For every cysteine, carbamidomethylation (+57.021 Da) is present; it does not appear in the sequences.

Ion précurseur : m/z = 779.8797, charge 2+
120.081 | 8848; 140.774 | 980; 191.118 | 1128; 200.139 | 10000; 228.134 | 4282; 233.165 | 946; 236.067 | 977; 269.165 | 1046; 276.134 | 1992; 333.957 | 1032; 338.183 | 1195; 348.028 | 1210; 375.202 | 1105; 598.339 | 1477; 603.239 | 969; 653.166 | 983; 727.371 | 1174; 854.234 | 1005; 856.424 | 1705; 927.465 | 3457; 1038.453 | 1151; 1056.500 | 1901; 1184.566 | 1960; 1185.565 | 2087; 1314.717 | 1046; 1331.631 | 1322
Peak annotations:
338.183 y2
598.339 y4
727.371 y5
856.424 y6
927.465 y7
1056.500 y8
1184.566 y9
1331.631 y10
228.134 b2
375.202 b3
200.139 a2
276.134 int FQ
120.081 F immonium
1185.565 y9 isotope
Best match: NLFQEAEEFLYR
Conf.: 99%
Mods: none
Calculated mass: 1557.7464 Da
Matched intensity: 77%
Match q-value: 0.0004
Source protein: Proteasome activator complex subunit 2 (PSME2, Q9UL46)
Position in protein: 23-34
Species: Homo sapiens
Precursor neutral mass: 1557.745 Da
Residues whose order the peaks leave open: N1-L2, F9-L10, Y11-R12

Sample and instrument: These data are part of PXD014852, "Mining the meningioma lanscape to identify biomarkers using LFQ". The sample under study is from Homo sapiens. Sample conditions: material: brain tumor tissue; clinical group: meningioma. Digestion of the proteins employed trypsin. Spectra were acquired by HCD fragmentation; the instrument was Q Exactive.